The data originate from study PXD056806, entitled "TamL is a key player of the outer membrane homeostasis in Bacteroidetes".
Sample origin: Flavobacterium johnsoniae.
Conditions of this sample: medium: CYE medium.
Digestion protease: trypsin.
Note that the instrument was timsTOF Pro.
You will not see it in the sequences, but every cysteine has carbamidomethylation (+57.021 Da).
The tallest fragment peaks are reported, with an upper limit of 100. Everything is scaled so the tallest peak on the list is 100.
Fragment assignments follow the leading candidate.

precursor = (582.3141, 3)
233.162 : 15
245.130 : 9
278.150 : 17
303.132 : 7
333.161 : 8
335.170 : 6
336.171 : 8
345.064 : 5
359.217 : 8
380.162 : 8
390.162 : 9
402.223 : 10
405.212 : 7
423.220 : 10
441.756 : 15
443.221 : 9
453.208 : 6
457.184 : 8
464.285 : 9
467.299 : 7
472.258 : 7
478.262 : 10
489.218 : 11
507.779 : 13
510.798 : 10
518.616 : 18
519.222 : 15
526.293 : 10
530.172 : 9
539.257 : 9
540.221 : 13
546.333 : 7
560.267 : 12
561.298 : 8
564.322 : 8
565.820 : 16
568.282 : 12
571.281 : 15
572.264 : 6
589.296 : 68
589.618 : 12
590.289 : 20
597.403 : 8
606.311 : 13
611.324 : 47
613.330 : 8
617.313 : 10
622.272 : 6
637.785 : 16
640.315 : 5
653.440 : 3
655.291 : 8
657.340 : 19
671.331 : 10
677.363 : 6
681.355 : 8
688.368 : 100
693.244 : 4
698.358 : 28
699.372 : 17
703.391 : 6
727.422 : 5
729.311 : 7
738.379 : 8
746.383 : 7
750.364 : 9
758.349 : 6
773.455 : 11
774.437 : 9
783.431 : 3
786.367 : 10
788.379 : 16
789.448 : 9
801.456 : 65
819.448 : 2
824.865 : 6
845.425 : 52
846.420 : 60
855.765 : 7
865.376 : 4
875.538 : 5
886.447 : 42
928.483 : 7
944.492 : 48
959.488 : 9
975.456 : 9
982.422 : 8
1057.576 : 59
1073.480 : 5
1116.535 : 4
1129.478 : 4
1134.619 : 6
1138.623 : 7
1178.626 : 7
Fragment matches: 278.150 = y2 +MK | 335.170 = y3 +G | 611.324 = y5 +YI | 698.358 = y6 +S | 845.425 = y7 +F | 423.220 = y7++ | 944.492 = y8 +V | 1057.576 = y9 +L | 589.296 = b6 | 688.368 = b7 +V | 801.456 = b8 +L | 1134.619 = b11 +VFS | 1138.623 = y10-H2O | 677.363 = y12-H2O++ | 443.221 = b5-H2O | 571.281 = b6-H2O | 572.264 = b6-NH3 | 671.331 = b7-NH3 | 336.171 = b7-NH3++ | 783.431 = b8-H2O | 441.756 = b9-H2O++ | 561.298 = a6 | 773.455 = a8 | 303.132 = internal SSQ | 390.162 = internal SSSQ
Ranking:
1) KASSSQVLVFSYIGMK: 99%
Chemical formula: C79H129N19O23S | Error: -1.4 ppm | Backbone bonds with an ion: 8 of 15 | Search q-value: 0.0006 | Order not fixed by the main ion series: K1-Q6, Y12-I13, M15-K16